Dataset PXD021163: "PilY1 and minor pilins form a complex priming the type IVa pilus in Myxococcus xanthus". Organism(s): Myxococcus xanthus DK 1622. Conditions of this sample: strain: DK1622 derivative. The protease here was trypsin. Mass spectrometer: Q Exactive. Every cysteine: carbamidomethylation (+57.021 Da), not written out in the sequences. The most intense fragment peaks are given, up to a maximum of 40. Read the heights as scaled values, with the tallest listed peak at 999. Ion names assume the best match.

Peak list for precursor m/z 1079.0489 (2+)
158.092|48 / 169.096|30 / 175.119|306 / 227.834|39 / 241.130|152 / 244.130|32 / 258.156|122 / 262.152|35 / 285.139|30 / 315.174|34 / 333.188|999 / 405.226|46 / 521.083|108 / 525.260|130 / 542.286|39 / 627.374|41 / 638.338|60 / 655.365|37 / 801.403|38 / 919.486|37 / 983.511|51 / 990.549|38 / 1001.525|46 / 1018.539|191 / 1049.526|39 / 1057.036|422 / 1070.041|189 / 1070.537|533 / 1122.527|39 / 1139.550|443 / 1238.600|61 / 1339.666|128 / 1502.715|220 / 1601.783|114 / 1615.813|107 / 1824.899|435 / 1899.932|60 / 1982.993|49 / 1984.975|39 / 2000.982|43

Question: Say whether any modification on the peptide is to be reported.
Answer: No, none.

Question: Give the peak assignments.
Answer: y1 +R at 175.119 | y2 +S at 262.152 | y3 +A at 333.188 | y10 at 1139.550 | y11 +V at 1238.600 | y12 +T at 1339.666 | y13 +Y at 1502.715 | y14 +L at 1615.813 | y16 +FH at 1899.932 | b2 +TR at 258.156 | b3 +F at 405.226 | b4 +H at 542.286 | b5 +L at 655.365 | b7 +YT at 919.486 | b8 +V at 1018.539 | b15 at 1824.899 | b17 +AS at 1982.993 | y1-NH3 at 158.092 | y3-H2O at 315.174 | y10-NH3 at 1122.527 | b2-NH3 at 241.130 | b4-NH3 at 525.260 | b5-NH3 at 638.338 | b6-NH3 at 801.403 | b8-NH3 at 1001.525 | a5 at 627.374 | a8 at 990.549 | precursor-H2O++ at 1070.041 | precursor-NH3++ at 1070.537

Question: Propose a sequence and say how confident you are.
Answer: {"TRFHLYTVPGQVFYDASR": "secure, 99%"}

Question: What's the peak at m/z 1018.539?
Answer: The signal at m/z 1018.539 is annotated b8: the first 8 residues (TRFHLYTV), charge 1+.

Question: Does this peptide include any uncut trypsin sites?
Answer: No cut occurred after R2, so the count is 1.